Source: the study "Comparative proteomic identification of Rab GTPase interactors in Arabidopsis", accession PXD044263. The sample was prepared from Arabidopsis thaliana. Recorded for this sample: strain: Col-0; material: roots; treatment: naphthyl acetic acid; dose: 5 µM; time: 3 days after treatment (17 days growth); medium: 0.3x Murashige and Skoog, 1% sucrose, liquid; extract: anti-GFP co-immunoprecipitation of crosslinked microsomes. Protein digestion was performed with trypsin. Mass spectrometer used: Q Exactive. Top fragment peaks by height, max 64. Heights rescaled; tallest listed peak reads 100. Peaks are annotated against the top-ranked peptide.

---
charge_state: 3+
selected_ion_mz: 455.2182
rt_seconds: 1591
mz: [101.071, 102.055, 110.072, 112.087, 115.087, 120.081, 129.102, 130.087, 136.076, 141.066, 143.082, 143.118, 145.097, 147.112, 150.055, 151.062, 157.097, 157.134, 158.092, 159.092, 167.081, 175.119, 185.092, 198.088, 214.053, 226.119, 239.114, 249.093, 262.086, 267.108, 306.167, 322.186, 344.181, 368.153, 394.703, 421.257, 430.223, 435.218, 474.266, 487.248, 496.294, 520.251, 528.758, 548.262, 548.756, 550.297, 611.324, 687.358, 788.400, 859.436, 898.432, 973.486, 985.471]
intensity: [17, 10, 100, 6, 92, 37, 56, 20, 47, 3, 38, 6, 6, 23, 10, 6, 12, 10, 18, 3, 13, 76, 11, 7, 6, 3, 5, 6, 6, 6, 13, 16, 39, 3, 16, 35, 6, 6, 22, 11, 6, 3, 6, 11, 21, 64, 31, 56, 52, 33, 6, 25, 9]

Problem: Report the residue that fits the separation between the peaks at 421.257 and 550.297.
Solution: The observed gap, 129.040, agrees with the residue mass of glutamate (E), 129.043.

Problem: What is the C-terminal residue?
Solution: Arginine, written R.

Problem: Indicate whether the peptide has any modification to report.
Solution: Yes, the peptide carries oxidation on M4.

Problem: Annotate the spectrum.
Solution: {"immonium E": 102.06, "immonium H": 110.07, "immonium R-NH3": 112.09, "a(2)": 115.09, "immonium F": 120.08, "b(2)": 143.08, "y(1)-NH3": 158.09, "y(1)": 175.12, "b(3)-H2O": 226.12, "internal TH": 239.11, "internal M[Oxidation]N": 262.09, "internal HE": 267.11, "y(2)": 322.19, "y(5)^2": 344.18, "internal THE": 368.15, "y(6)^2": 394.70, "y(3)": 421.26, "y(7)^2": 430.22, "y(8)^2": 487.25, "y(4)": 550.30, "y(5)": 687.36, "y(6)": 788.40, "y(7)": 859.44, "y(8)": 973.49}

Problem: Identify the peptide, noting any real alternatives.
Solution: AATM[Oxidation]NATHEVFR
Confidence: 0.99

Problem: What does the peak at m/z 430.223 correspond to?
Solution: Assignment for m/z 430.223: y(7)^2, i.e. the last 7 residues (ATHEVFR), charge 2+.

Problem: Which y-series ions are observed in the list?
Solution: y1, y2, y3, y4, y5, y6, y7 and y8.